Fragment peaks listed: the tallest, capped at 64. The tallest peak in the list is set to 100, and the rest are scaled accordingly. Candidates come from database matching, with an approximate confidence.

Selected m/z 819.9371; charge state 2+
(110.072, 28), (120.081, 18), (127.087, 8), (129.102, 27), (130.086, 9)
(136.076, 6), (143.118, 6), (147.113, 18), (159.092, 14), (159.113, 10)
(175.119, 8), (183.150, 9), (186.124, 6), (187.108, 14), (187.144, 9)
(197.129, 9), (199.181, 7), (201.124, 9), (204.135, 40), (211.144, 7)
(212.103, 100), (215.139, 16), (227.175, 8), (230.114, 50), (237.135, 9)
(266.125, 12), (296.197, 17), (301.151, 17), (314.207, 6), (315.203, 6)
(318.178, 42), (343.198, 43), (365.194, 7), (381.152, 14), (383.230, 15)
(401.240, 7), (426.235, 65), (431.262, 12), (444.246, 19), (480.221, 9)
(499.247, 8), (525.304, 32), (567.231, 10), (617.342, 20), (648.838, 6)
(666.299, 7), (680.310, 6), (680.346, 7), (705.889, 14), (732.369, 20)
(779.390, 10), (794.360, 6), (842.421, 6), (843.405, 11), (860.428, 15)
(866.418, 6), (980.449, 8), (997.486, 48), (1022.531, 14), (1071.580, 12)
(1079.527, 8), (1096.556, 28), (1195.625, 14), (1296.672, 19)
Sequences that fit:
1) [+43.0058]-SVLTVVHQDWLNGK [confident]
Modified residues: carbamylation on the N-terminus; Chemical formula: C73H115N21O22; Calculated monoisotopic mass: 1637.8526 Da; Error: +4.3 ppm; Backbone bonds with an ion: 12 of 13; Source protein: Immunoglobulin heavy constant gamma 2 (IGHG2, P01859); Protein positions: 183-196; Species: Homo sapiens; Neutral mass: 1637.860 Da; Residues the ladder does not order: S1-V2
Peak assignments: Imm-H = 110.07, y1-H2O = 129.10, y1-NH3 = 130.09, y1 = 147.11, Imm-W = 159.09, y2-H2O = 186.12, y2-NH3 = 187.11, LT-CO internal = 187.14, LT-H2O internal = 197.13, TV internal = 201.12, y2 = 204.14, b2-H2O = 212.10, LT internal = 215.14, b2 = 230.11, VH internal = 237.14, HQ internal = 266.13, VLT-H2O internal = 296.20, y3-NH3 = 301.15, VLT internal = 314.21, a3 = 315.20, y3 = 318.18, b3 = 343.20, VHQ internal = 365.19, HQD internal = 381.15, b4-H2O = 426.24, y4 = 431.26, b4 = 444.25, VHQD internal = 480.22, y8++ = 499.25, b5-H2O = 525.30, HQDW internal = 567.23, y5 = 617.34, y11++ = 648.84, y6 = 732.37, y7-H2O = 842.42, y7-NH3 = 843.41, y7 = 860.43, y8 = 997.49, b9 = 1022.53, y9-NH3 = 1079.53, y9 = 1096.56, y10 = 1195.63, y11 = 1296.67

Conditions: The biological material was derived from Homo sapiens. Experimental condition: clinical group: histologically normal; time: adult; material: kidney; extract: basic reversed-phase peptide fractionation; method: basic reversed-phase fractionation, LTQ Orbitrap Velos; fraction: 01. Ion dissociation was performed by HCD.